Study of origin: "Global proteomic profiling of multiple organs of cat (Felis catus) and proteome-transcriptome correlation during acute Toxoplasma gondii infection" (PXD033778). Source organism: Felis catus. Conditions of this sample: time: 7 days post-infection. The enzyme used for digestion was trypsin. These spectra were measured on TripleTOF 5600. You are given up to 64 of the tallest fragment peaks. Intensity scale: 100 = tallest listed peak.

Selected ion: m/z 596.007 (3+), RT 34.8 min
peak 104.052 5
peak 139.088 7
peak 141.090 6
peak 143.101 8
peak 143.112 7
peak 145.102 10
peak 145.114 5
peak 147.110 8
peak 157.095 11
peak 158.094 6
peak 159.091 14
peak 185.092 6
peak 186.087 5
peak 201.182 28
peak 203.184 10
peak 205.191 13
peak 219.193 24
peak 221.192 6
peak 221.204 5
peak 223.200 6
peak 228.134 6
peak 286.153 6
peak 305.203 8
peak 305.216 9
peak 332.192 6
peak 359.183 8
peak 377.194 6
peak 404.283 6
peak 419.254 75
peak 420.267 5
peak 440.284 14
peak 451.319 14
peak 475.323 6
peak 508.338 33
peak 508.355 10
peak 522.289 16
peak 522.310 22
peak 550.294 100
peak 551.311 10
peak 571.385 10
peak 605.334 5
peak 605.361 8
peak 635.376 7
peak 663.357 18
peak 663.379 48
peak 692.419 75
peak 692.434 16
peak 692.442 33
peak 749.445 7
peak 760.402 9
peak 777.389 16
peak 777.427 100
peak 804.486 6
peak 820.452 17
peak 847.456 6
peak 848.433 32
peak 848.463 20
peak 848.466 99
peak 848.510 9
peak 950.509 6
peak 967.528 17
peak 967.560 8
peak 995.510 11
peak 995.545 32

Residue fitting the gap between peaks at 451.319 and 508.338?
A difference of 57.019 is observed; it matches glycine (G), residue mass 57.021.

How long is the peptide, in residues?
The peptide has 11 residues.

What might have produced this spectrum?
[+304.2054]-NMINAFVPSGK[+304.2054]
Probability correct: 99%
Other candidates: -

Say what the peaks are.
| m/z | ion |
|---|---|
| 104.052 | imm(M) |
| 157.095 | int PS-CO |
| 185.092 | int PS |
| 186.087 | int NA |
| 228.134 | int IN |
| 419.254 | b1 |
| 451.319 | y1 |
| 508.338 | y2 |
| 522.310 | a2 |
| 550.294 | b2 |
| 635.376 | a3 |
| 663.379 | b3 |
| 692.419 | y4 |
| 760.402 | b4-NH3 |
| 777.427 | b4 |
| 848.463 | b5 |
| 967.528 | a6 |
| 995.545 | b6 |

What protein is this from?
Acid ceramidase (ASAH1, A0ABI7WUS1), residues 116 to 126.

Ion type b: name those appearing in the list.
b1, b2, b3, b4, b5 and b6.

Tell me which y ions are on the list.
y1, y2 and y4.

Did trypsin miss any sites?
Zero.